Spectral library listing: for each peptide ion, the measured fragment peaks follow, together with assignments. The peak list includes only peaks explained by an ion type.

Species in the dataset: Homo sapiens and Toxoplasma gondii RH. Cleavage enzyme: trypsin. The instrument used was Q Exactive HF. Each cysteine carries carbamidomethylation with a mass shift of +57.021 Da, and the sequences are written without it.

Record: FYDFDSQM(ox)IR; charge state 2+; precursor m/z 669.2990
120.081 73 imm F
136.076 73 imm Y
175.119 45 y1
283.145 143 a2
311.139 19 b2
426.167 59 b3
435.236 18 y3
586.333 179 y5-64
650.331 135 y5
701.358 158 y6-64
765.357 148 y6
848.430 375 y7-64
912.421 130 y7
963.454 999 y8-64
1027.452 341 y8
1126.520 192 y9-64
1190.524 78 y9
How sure: firm, 99%

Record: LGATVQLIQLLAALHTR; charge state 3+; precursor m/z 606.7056
171.113 27 b2
214.155 17 a3
228.135 20 int. VQ
242.151 46 b3
276.167 11 y2
311.172 30 int. TVQ-18
325.188 30 b4-18
329.181 32 int. TVQ
341.219 12 int. VQL
343.198 12 b4
355.235 53 int. QLI
413.228 51 y3
424.256 36 b5-18
442.265 30 b5
468.320 13 int. LIQL
483.295 14 int. QLIQ
503.296 25 y9-17(2+)
526.308 86 y4
552.314 28 b6-18
570.324 45 b6
597.347 213 y5
650.375 15 y6-18
665.399 75 b7-18
668.385 599 y6
683.408 85 b7
781.468 604 y7
796.488 40 b8
894.553 564 y8
906.541 40 b9-18
924.550 47 b9
1022.611 999 y9
1135.697 559 y10
1248.781 301 y11
1376.840 178 y12
How sure: firm, 99%

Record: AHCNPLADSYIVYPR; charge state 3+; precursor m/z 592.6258
136.076 217 imm Y
175.120 232 y1
272.172 155 y2
435.235 309 y3
483.177 789 b4
534.305 999 y4
580.228 162 b5
647.392 881 y5
897.480 308 y7
948.402 189 b9-18
966.419 237 b9
1012.509 626 y8
1083.541 770 y9
How sure: firm, 99%

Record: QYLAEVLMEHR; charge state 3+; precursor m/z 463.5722
136.076 54 imm Y
175.119 98 y1
274.119 51 b2-18
312.179 224 y2
387.202 85 b3-18
441.222 244 y3
458.241 143 b4-18
572.261 869 y4
685.348 999 y5
984.495 153 y8
How sure: firm, 99%